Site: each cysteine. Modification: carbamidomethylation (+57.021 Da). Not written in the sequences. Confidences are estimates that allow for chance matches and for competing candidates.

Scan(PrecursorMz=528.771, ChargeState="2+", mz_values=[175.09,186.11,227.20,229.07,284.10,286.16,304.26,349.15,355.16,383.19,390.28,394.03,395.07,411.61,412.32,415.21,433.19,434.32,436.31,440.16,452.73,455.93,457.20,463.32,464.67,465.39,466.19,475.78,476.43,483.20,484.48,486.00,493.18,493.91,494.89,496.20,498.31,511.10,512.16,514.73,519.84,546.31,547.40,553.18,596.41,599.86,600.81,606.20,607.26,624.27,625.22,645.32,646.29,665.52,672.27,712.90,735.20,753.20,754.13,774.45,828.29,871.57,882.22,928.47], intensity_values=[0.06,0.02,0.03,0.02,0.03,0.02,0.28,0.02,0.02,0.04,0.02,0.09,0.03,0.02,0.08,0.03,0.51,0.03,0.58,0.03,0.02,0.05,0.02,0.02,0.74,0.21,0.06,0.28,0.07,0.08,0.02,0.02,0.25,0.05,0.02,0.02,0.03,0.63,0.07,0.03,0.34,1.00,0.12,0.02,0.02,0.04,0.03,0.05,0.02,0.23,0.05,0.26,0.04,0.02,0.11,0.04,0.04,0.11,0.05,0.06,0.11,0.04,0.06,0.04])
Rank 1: AGGPEVLEER
Match probability: 99%
Next best: none
Modifications: none | Chemical formula: C44H73N13O17 | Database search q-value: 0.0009 | Taxon: Oryza sativa | Observed mass: 1055.527 Da
Peak labels:
175.09 y1
304.26 y2
433.19 y3
546.31 y4
645.32 y5
774.45 y6
871.57 y7
436.31 y7 2+
928.47 y8
464.67 y8 2+
412.32 b5
511.10 b6
624.27 b7
753.20 b8
415.21 y3-H2O
394.03 b5-H2O
606.20 b7-H2O
735.20 b8-H2O
483.20 a6
493.18 b6-H2O or y9 2+
519.84 precursor-H2O 2+
395.07 b5-H2O iso1
434.32 y3 iso1
512.16 b6 iso1
547.40 y4 iso1
607.26 b7-H2O iso1
625.22 b7 iso1
646.29 y5 iso1
754.13 b8 iso1

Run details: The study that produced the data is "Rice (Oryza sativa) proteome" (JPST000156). The sample comes from Oryza sativa. Experimental condition: material: undifferentiated cultured cells; extract: tryptic digest; fraction: SCX fraction 2. The protease used was trypsin. Instrument | LTQ Orbitrap. Fragments were measured at unit resolution, so match them within 0.5 m/z.